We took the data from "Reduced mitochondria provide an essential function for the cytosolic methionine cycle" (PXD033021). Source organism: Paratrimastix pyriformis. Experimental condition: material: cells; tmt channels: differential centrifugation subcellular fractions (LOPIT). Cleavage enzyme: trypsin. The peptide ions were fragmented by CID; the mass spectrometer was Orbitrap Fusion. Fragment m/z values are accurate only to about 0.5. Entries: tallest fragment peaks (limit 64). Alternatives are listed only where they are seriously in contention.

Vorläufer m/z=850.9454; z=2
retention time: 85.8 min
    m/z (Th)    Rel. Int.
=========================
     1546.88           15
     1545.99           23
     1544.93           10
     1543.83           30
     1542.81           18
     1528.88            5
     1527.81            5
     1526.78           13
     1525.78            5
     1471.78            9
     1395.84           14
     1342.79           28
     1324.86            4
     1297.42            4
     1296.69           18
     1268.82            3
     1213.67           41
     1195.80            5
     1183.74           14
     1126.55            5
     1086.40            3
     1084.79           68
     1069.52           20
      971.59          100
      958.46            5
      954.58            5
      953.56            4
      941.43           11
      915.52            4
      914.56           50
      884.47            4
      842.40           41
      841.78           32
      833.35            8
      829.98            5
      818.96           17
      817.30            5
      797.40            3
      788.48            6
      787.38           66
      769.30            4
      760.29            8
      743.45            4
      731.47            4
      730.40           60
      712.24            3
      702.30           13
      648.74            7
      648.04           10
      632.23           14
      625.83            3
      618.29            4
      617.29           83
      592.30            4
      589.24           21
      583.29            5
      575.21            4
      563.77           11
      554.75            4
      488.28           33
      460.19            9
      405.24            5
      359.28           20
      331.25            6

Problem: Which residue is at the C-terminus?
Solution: R = arginine.

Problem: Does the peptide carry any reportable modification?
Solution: Yes. Modification list: a TMT 6/10/11-plex tag on the N-terminus.

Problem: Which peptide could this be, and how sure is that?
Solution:
  [TMT6plex]-EEELGPGQGGIVMR | confident, 99%

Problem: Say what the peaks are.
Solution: 405.24 y3 | 632.23 y6 | 760.29 y7 | 914.56 y9 | 971.59 y10 | 1084.79 y11 | 1213.67 y12 | 1342.79 y13 | 359.28 b1 | 488.28 b2 | 617.29 b3 | 730.40 b4 | 787.38 b5 | 884.47 b6 | 941.43 b7 | 1069.52 b8 | 1126.55 b9 | 1183.74 b10 | 1296.69 b11 | 1395.84 b12 | 1526.78 b13 | 743.45 y7-NH3 | 953.56 y10-H2O | 954.58 y10-NH3 | 1195.80 y12-H2O | 769.30 b5-H2O | 331.25 a1 | 460.19 a2 | 589.24 a3 | 702.30 a4 | 842.40 prec-H2O 2+ | 618.29 b3 isotope | 731.47 b4 isotope | 788.48 b5 isotope | 915.52 y9 isotope | 1527.81 b13 isotope

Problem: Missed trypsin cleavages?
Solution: None.

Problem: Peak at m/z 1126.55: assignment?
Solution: The peak at m/z 1126.55 is the ion b9, which here means the first 9 residues (EEELGPGQG), charge 1+.

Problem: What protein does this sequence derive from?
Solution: FAD-dependent oxidoreductase (PAPYR_1887, A0ABQ8UW21), residues 631 to 644.